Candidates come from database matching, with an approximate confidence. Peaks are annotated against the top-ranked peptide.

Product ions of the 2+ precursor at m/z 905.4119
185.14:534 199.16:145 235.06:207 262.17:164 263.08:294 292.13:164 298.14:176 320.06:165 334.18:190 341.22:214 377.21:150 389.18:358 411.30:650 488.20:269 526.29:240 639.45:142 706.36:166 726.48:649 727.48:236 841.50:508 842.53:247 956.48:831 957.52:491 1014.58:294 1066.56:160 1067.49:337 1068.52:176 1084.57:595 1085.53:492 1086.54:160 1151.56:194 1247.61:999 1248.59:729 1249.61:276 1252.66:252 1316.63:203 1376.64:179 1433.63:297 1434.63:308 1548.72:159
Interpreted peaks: 185.14 [y_1 +R[Label:13C(6)15N(4)]] | 298.14 [y_2 +L] | 411.30 [y_3 +L] | 526.29 [y_4 +D] | 639.45 [y_5 +L] | 726.48 [y_6 +S] | 841.50 [y_7 +D] | 956.48 [y_8 +D] | 1084.57 [y_9 +Q] | 1247.61 [y_10 +Y] | 1376.64 [y_11 +E] | 1433.63 [y_12 +G] | 1548.72 [y_13 +D] | 262.17 [b_3 +GGF] | 377.21 [b_4 +D] | 1066.56 [y_9-H2O] | 727.48 [y_6 isotope] | 842.53 [y_7 isotope] | 957.52 [y_8 isotope] | 1085.53 [y_9 isotope] | 1248.59 [y_10 isotope] | 1434.63 [y_12 isotope]
Peptide: GGFDGEYQDDSLDLLR[Label:13C(6)15N(4)]
Probability: 0.99
Modified residues: a heavy SILAC label on R16
Molecular formula: C71[13C]6H114N16[15N]4O30
Mass error: +0.0 ppm
Bonds covered: 13 of 15
Protein: DnaJ homolog subfamily C member 21 (DNAJC21, Q5F1R6)
Protein's organism: Homo sapiens
Order not fixed by the main ion series: G1-F3

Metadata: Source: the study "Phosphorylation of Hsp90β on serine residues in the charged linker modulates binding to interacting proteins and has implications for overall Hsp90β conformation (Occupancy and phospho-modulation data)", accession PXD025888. Sample origin: Homo sapiens. Acquisition was done on Orbitrap Fusion. Low-resolution MS/MS; allow 0.5 m/z on fragment masses.